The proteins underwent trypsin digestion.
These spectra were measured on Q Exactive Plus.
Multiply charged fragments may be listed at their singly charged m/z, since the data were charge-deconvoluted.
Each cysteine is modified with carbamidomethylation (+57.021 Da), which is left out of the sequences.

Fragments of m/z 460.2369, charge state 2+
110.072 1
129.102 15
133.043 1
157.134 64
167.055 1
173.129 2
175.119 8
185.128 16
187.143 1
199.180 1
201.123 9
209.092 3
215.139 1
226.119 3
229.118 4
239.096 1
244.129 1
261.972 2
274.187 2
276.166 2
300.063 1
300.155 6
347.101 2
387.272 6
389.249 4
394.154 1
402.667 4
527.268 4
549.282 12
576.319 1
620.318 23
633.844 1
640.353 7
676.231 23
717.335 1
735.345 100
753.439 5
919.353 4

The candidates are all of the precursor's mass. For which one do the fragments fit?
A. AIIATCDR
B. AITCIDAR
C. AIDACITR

AIDACITR, candidate C. Looking at matched b and y ions, we get 3 for A, 3 for B and 8 for C.

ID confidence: very strong, 99%
Ion assignments: 175.119 (y1 +R) | 276.166 (y2 +T) | 389.249 (y3 +I) | 549.282 (y4 +C) | 620.318 (y5 +A) | 735.345 (y6 +D) | 185.128 (b2 +AI) | 300.155 (b3 +D) | 717.335 (y6-H2O) | 157.134 (a2) | 187.143 (int IT-CO) | 201.123 (int ID-CO) | 215.139 (int IT) | 229.118 (int ID) | 347.101 (int DAC) | 133.043 (immonium C(cam))